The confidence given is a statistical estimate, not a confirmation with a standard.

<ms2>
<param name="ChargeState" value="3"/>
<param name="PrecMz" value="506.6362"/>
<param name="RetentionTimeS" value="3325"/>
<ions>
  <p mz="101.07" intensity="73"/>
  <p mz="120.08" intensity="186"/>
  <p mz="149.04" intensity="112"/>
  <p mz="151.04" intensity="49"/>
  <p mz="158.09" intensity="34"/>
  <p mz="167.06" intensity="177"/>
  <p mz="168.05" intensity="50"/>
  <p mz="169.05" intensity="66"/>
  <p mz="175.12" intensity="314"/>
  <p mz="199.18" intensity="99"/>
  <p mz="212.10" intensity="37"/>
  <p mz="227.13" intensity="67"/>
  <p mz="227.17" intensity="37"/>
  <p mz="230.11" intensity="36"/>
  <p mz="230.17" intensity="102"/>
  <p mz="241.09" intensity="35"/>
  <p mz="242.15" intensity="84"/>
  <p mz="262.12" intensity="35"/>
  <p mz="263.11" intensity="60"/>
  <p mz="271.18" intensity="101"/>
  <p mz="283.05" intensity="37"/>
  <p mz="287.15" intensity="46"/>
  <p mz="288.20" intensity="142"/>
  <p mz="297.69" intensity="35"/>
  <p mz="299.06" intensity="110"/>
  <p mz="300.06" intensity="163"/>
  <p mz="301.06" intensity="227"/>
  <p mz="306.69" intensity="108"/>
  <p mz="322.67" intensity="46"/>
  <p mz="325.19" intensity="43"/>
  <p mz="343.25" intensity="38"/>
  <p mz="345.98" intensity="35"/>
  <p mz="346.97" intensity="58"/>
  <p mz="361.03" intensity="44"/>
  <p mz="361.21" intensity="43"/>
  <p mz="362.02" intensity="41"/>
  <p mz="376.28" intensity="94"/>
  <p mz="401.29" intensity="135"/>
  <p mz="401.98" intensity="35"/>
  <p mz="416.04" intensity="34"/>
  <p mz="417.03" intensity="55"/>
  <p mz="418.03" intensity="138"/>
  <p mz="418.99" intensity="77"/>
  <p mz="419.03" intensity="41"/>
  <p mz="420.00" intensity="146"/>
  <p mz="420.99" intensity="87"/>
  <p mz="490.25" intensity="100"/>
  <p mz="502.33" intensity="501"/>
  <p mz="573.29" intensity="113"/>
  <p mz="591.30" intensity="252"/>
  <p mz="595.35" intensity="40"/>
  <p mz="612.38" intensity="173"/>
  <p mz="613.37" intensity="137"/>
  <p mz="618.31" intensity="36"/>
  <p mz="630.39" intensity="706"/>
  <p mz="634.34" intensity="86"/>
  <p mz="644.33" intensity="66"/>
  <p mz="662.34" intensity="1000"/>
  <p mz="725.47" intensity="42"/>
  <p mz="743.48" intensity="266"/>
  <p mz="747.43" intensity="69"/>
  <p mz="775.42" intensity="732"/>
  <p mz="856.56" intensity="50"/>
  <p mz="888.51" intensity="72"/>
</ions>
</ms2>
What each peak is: y1+ 175.12; y2+ 288.20; y3+ 401.29; y4+ 502.33; y5+ 630.39; y6+ 743.48; y7+ 856.56; b1+ 361.21; b2+ 490.25; b3+ 591.30; b4+ 662.34; b5+ 775.42; b6+ 888.51; y1-NH3+ 158.09; y2-NH3+ 271.18; y5-H2O+ 612.38; y5-NH3+ 613.37; y5-H2O++ 306.69; y6-H2O+ 725.47; b3-H2O+ 573.29; b4-H2O+ 644.33; a4+ 634.34; a5+ 747.43; internal LI-CO 199.18; internal QT-H2O 212.10; internal LI 227.17; internal QT 230.11; internal IQ 242.15; immonium Q 101.07; cleaved tag 230.17
Peptide call: (tmt)-METALIQTILR
Estimated probability: 99%
PTMs: a TMT 6/10/11-plex tag on the N-terminus
Formula: C64[13C]4H121N16[15N]O19S
Calculated mass: 1516.8850 Da
Error: +1.2 ppm
Cleavages seen: 10 of 10
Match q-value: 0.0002
Order not shown by the fragments: none

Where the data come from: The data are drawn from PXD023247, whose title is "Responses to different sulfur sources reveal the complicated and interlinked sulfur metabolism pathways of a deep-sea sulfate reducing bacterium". Species: Oceanidesulfovibrio marinus. Digested with trypsin. For these measurements the instrument was Q Exactive Plus and fragmentation was done by HCD.